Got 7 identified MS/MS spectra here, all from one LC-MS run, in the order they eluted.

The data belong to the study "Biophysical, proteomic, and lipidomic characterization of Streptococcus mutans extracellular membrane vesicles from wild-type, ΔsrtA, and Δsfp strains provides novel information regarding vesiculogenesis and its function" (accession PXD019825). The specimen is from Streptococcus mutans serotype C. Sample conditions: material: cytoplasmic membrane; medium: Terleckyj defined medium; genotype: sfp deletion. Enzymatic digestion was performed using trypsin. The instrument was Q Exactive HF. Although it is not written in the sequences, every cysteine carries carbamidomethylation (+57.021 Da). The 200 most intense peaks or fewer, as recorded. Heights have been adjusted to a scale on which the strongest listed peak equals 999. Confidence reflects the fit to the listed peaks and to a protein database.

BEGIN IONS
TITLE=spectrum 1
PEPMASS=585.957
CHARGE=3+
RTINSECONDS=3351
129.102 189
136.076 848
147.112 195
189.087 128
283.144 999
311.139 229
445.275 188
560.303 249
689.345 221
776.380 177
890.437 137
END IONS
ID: FYIATVGNNSEDAQVK (90%)
PTMs: none
Share of listed intensity explained: 93%
Backbone bonds with an ion: 6 of 15
Organism: Streptococcus mutans
Observed mass: 1754.849 Da
Interpreted peaks: 129.102 is y1-H2O, 136.076 is Imm-Y, 147.112 is y1, 283.144 is a2, 311.139 is b2, 445.275 is y4, 560.303 is y5, 689.345 is y6, 776.380 is y7

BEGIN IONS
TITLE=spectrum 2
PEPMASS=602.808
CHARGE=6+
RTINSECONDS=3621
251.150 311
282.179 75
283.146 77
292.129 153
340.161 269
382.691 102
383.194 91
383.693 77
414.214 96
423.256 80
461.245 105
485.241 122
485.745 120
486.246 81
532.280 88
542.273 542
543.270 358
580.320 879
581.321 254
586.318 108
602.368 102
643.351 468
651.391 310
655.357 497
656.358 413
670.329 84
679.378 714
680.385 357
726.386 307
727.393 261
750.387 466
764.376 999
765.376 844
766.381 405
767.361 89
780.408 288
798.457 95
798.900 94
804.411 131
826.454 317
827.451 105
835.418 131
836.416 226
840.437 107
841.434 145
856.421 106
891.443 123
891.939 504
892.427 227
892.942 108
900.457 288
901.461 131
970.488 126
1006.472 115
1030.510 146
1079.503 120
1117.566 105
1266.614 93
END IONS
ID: [+42.0106]-NTRQLLAIEYLNQFGEDIIFKNSYEFYIK (90%)
PTMs: acetylation on the N-terminus
Share of listed intensity explained: 20%
Backbone bonds with an ion: 7 of 28
Organism: Streptococcus mutans
Observed mass: 3610.804 Da
Interpreted peaks: 414.214 is b3, 423.256 is y3, 542.273 is b4, 655.357 is b5, 656.358 is b5 iso1, 679.378 is b11^2, 726.386 is y11^2, 840.437 is y13^2

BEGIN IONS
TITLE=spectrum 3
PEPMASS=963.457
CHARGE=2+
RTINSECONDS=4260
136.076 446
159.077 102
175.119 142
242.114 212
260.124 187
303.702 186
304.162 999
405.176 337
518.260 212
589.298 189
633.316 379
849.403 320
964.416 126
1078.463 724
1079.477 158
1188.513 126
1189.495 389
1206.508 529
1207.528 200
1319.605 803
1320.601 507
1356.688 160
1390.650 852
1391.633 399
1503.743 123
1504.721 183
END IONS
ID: SATYLALQNDTDLTDER (99%)
PTMs: none
Share of listed intensity explained: 84%
Backbone bonds with an ion: 11 of 16
Organism: Streptococcus mutans
Observed mass: 1924.899 Da
Interpreted peaks: 136.076 is Imm-Y, 159.077 is b2, 175.119 is y1, 242.114 is b3-H2O, 260.124 is b3, 304.162 is y2, 405.176 is b4-H2O, 518.260 is b5-H2O, 589.298 is b6-H2O, 633.316 is y5, 849.403 is y7, 1078.463 is y9, 1188.513 is y10-H2O, 1189.495 is y10-NH3, 1206.508 is y10, 1319.605 is y11, 1320.601 is y11 iso1, 1390.650 is y12, 1503.743 is y13

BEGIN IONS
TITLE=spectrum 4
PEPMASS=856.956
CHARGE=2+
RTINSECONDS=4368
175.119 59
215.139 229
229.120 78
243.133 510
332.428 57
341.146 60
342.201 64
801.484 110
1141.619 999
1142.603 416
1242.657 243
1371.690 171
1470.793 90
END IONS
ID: IEVETPNEATIVIER (90%)
PTMs: none
Share of listed intensity explained: 85%
Backbone bonds with an ion: 6 of 14
Organism: Streptococcus mutans
Observed mass: 1711.897 Da
Interpreted peaks: 175.119 is y1, 215.139 is a2, 229.120 is internal-EV, 243.133 is b2, 341.146 is internal-PNE, 342.201 is b3, 801.484 is y7, 1141.619 is y10, 1242.657 is y11, 1371.690 is y12, 1470.793 is y13

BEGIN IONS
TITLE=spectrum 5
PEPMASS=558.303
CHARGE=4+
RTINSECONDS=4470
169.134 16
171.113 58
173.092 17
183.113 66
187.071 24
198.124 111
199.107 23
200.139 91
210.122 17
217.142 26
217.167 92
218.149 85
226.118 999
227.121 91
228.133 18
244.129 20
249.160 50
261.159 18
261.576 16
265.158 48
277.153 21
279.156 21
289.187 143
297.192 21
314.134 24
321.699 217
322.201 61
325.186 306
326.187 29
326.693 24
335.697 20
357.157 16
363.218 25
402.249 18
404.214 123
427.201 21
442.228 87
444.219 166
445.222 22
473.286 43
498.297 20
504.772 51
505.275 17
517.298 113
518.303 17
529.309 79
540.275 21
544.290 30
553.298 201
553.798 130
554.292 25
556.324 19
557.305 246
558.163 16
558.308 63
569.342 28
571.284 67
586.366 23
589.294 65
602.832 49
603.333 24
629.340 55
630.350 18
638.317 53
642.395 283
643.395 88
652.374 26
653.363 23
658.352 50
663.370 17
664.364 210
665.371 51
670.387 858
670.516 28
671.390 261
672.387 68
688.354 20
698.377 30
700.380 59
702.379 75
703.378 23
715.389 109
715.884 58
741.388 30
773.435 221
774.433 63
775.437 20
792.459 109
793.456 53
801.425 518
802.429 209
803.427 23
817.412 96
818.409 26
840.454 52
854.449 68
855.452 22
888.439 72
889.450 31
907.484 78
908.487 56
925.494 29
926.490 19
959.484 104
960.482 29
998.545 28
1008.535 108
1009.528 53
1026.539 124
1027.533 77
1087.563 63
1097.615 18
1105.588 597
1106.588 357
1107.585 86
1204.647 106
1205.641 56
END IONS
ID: TADRLLMPQVPTDKFIDAAK (99%)
PTMs: none
Share of listed intensity explained: 78%
Backbone bonds with an ion: 15 of 19
Organism: Streptococcus mutans
Observed mass: 2229.183 Da
Interpreted peaks: 171.113 is internal-PT-CO, 173.092 is b2, 187.071 is internal-AD, 198.124 is internal-PQ-CO, 199.107 is internal-PT, 200.139 is y2-H2O, 218.149 is y2, 226.118 is internal-PQ, 227.121 is internal-PQ iso1, 228.133 is internal-QV, 244.129 is internal-DK, 261.159 is internal-FI, 279.156 is b5^2, 289.187 is y3, 314.134 is internal-PTD, 325.186 is internal-PQV, 326.187 is internal-PQV iso1, 326.693 is b6-H2O^2, 335.697 is b6^2, 357.157 is internal-MPQ, 404.214 is y4, 442.228 is internal-PTDK, 444.219 is b4, 445.222 is b4 iso1, 504.772 is y9^2, 505.275 is y9^2 iso1, 517.298 is y5, 518.303 is y5 iso1, 540.275 is b5-NH3, 544.290 is y10-H2O^2, 553.298 is y10^2, 553.798 is y10^2 iso1, 589.294 is internal-PTDKF, 602.832 is y11^2, 603.333 is y11^2 iso1, 638.317 is internal-PQVPTD, 642.395 is a6, 643.395 is a6 iso1, 652.374 is b6-H2O, 653.363 is b6-NH3, 658.352 is y12-NH3^2, 664.364 is y6, 665.371 is y6 iso1, 670.387 is b6, 671.390 is b6 iso1, 672.387 is b6 iso2, 702.379 is internal-PTDKFI, 703.378 is internal-PTDKFI iso1, 715.389 is y13^2, 773.435 is a7, 774.433 is a7 iso1, 775.437 is a7 iso2, 792.459 is y7, 793.456 is y7 iso1, 801.425 is b7, 802.429 is b7 iso1, 803.427 is b7 iso2, 907.484 is y8, 908.487 is y8 iso1, 998.545 is a9, 1008.535 is y9, 1026.539 is b9, 1027.533 is b9 iso1, 1105.588 is y10, 1106.588 is y10 iso1, 1107.585 is y10 iso2, 1204.647 is y11, 1205.641 is y11 iso1

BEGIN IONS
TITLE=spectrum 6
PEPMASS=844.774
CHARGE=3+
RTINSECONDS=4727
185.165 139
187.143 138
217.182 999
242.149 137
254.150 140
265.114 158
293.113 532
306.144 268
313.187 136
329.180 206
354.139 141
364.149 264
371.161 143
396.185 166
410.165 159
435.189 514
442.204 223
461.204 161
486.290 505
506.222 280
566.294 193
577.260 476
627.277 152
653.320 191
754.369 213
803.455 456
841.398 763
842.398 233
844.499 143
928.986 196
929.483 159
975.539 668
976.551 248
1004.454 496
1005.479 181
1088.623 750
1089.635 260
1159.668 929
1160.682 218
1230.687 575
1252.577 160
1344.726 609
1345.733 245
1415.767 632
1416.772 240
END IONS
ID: AAYEAAVAANNAANAALTAENTAIKK (90%)
PTMs: none
Share of listed intensity explained: 59%
Backbone bonds with an ion: 12 of 25
Observed mass: 2531.300 Da
Interpreted peaks: 242.149 is internal-AAV, 265.114 is internal-YE-CO, 293.113 is internal-YE, 306.144 is b3, 313.187 is internal-AAVA, 364.149 is internal-AYE, 435.189 is b4, 506.222 is b5, 577.260 is b6, 803.455 is y7, 928.986 is y19^2, 929.483 is y19^2 iso1, 975.539 is y9, 976.551 is y9 iso1, 1088.623 is y10, 1089.635 is y10 iso1, 1159.668 is y11, 1230.687 is y12, 1344.726 is y13, 1345.733 is y13 iso1, 1415.767 is y14, 1416.772 is y14 iso1
Probable second peptide in the scan: EASTGFVNDGNGMTFYSTSGYQAK, 3+, precursor 844.70. Ions: 653.320 is y6, 754.369 is y7, 841.398 is y8, 1252.577 is y11

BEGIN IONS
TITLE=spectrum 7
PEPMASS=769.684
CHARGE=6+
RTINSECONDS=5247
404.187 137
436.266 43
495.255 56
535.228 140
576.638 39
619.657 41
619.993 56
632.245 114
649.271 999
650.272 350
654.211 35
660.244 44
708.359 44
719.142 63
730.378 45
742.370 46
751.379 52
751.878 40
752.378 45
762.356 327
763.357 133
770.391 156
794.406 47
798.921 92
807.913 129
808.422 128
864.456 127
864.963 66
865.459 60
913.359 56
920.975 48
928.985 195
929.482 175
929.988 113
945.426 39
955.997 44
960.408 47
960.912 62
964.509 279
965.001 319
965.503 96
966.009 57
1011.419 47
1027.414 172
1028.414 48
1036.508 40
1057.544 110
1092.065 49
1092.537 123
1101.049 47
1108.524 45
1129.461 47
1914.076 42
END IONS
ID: GIHKNDKAANDHLSILEAWSYNDTPYLHDDGDNMINMDNR (90%)
PTMs: none
Share of listed intensity explained: 71%
Backbone bonds with an ion: 14 of 39
Organism: Streptococcus mutans
Observed mass: 4612.060 Da
Interpreted peaks: 404.187 is y3, 436.266 is b4, 535.228 is y4, 576.638 is b16^3, 619.657 is b17^3, 619.993 is b17^3 iso1, 632.245 is y5-NH3, 649.271 is y5, 650.272 is y5 iso1, 742.370 is b14-H2O^2, 751.379 is b14^2, 751.878 is b14^2 iso1, 752.378 is b14^2 iso2, 762.356 is y6, 763.357 is y6 iso1, 798.921 is b15-H2O^2, 807.913 is b15^2, 864.456 is b8, 865.459 is b8 iso1, 928.985 is b17^2, 929.482 is b17^2 iso1, 929.988 is b17^2 iso2, 955.997 is b18-NH3^2, 960.408 is y16^2, 960.912 is y16^2 iso1, 964.509 is b18^2, 1057.544 is b19^2, 1092.065 is b20-H2O^2, 1092.537 is b20-NH3^2, 1101.049 is b20^2